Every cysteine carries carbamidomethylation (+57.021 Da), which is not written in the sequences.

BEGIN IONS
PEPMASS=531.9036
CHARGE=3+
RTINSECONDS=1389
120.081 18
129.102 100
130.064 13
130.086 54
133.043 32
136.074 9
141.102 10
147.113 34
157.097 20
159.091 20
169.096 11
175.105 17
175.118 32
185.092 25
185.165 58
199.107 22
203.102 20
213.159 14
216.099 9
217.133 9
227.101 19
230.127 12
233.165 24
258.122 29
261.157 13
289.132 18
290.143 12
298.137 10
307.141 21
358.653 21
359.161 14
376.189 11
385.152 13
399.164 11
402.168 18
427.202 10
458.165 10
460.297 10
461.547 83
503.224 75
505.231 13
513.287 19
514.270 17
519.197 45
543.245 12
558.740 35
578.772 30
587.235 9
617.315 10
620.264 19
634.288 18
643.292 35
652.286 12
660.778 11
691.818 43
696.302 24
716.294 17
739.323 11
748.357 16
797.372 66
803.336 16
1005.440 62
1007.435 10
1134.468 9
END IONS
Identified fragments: 503.22 (y8++); 1005.44 (y8+); 558.74 (y9-H2O++); 175.12 (y1+); 133.04 (C(cam) immonium); 185.09 (b2-H2O+); 696.30 (y11++); 203.10 (b2+); 159.09 (W immonium); 620.26 (y5+); 175.11 (a2+); 748.36 (y6+); 505.23 (y4+); 660.78 (y10++); 376.19 (y3+); 1134.47 (y9+)
Possible identities:
  TTAWEPCKDENSR (secure)
PTMs: only the fixed ones | Chemical formula: C65H100N20O25S | Calculated mass: 1592.6889 Da | Share of listed intensity explained: 28% | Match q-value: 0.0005 | Source protein: Serpin peptidase inhibitor, clade G (C1 inhibitor), member 1 (serping1, A0A8C4IUI1) | Location: 221-233 | Measured neutral mass: 1592.689 Da | Order taken from the database: P6-C7, N11-S12

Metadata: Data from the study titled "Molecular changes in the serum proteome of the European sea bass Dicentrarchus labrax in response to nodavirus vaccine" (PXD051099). Sample from Dicentrarchus labrax. Sample details: material: blood serum. Proteolytic enzyme: trypsin. For these measurements the instrument was Orbitrap Exploris 480.